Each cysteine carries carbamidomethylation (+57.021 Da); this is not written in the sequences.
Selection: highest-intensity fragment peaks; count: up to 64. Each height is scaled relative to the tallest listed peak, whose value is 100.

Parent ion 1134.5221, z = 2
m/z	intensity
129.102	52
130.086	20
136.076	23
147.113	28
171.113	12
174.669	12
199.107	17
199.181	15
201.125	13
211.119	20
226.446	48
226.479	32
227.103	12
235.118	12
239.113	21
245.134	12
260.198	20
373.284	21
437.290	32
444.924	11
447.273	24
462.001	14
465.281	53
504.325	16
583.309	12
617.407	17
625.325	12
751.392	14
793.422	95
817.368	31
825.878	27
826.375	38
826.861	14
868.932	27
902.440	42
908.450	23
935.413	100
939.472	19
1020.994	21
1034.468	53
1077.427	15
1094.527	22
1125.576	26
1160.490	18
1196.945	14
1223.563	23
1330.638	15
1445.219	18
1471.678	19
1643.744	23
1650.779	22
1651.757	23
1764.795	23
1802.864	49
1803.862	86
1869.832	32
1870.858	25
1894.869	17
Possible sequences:
1. SLPTPEGDTFEWDPASTYVR, 0.90
PTMs: none
Calculated mass: 2267.0382 Da
Precursor mass error: -3.8 ppm
Neutral mass: 2267.030 Da
Order not shown by the fragments: S1-L2, P3-T4, P5-E6, G7-D8, T9-F10, P14-A15, S16-R20
Matched peaks:
935.413	y16++
793.422	y7
1034.468	y18++
1869.832	y16
1223.563	y10
908.450	y8
136.076	imm. Y
1643.744	b15
1094.527	y9
1471.678	y12
201.125	b2
625.325	b6

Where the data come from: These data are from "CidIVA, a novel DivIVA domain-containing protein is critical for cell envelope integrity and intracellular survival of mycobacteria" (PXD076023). The sample: organism: Mycobacterium smegmatis; material: cell lysate immunoprecipitate; treatment: anti-FLAG pull-down; time: 12 h growth. Cleaved with trypsin. Note that the data were acquired on orbitrap with HCD fragmentation.